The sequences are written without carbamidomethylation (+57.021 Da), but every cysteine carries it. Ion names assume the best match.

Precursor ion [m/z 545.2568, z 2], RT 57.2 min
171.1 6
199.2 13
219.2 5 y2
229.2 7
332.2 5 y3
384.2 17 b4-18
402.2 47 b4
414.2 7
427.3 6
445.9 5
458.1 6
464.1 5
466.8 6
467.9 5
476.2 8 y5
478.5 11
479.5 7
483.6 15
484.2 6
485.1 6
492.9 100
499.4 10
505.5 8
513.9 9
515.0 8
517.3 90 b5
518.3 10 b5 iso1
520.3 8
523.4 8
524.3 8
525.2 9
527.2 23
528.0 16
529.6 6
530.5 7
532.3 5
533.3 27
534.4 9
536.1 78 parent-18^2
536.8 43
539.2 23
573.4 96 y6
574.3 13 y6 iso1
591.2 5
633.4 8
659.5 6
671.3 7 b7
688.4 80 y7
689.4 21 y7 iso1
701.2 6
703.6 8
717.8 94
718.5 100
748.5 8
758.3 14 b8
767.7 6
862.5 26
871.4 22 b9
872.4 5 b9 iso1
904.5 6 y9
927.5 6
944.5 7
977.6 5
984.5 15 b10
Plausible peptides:
  GQSEDPGSLLS - 0.99
Modifications: none
Molecular formula: C44H72N12O20
Calculated mass: 1088.4986 Da
Mass error: +0.4 ppm
Share of listed intensity explained: 43%
Bond coverage: 8 of 10
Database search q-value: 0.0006
From protein: Amino acid transporter heavy chain SLC3A2 (SLC3A2, P08195)
Residues: 511-521
Taxon: Homo sapiens
Precursor neutral mass: 1088.499 Da
Peptide ends: one end was not made by the enzyme
Residues whose order the peaks leave open: G1-Q2, S3-E4

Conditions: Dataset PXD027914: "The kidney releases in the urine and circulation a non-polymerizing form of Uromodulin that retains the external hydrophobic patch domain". The sample originates from Homo sapiens. Sample details: method: Orbitrap Fusion Lumos, trypsin digest, CID. Digest: trypsin. The fragmentation method was CID. MS2 resolution: low (0.5 m/z tolerance).